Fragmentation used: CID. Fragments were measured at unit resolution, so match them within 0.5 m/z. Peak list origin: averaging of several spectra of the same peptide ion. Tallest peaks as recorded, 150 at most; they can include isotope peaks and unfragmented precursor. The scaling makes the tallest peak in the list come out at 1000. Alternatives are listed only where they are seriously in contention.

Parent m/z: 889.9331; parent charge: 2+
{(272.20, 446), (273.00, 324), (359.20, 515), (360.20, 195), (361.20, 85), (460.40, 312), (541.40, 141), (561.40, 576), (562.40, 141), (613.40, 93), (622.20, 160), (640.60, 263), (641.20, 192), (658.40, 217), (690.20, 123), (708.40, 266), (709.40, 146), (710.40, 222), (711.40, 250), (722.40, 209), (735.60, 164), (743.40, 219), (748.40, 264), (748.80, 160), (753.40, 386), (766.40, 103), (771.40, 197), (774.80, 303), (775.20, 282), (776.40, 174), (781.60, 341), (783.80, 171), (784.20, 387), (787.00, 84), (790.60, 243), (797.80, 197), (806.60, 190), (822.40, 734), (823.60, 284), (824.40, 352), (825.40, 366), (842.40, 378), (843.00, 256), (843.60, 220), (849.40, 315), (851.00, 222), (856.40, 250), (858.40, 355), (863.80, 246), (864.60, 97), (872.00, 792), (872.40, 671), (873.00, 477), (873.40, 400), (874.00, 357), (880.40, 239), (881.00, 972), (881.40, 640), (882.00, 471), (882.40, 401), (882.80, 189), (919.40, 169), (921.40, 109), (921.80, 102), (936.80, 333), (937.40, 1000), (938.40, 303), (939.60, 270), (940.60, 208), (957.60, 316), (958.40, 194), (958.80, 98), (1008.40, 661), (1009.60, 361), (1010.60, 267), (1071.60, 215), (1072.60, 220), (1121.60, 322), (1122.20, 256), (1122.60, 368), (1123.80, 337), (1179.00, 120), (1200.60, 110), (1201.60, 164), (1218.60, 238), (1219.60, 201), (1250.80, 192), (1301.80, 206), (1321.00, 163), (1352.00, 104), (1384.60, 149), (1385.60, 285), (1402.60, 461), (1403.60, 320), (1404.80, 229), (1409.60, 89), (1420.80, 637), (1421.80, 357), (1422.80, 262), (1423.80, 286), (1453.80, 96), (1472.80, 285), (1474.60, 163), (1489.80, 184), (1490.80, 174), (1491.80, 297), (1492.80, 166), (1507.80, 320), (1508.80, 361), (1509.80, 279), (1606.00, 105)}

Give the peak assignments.
272.20,y2
359.20,y3
460.40,y4
708.40,y6
822.40,y7
937.40,y8
1008.40,y9
1121.60,y10
748.40,y14 2+
784.20,y15 2+
658.40,b7
771.40,b8
842.40,b9
957.60,b10
1071.60,b11
1218.60,b12
1420.80,b14
1507.80,b15
919.40,y8-H2O
753.40,b8-H2O
1200.60,b12-H2O
1201.60,b12-NH3
743.40,a8
561.40,y5 or y10 2+
881.00,precursor-H2O 2+
709.40,y6 iso1
823.60,y7 iso1
938.40,y8 iso1
958.40,b10 iso1
1009.60,y9 iso1
1219.60,b12 iso1
1421.80,b14 iso1
1508.80,b15 iso1

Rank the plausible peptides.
{"VIASGTELADNM(+15.99)TTSPR": "very high"}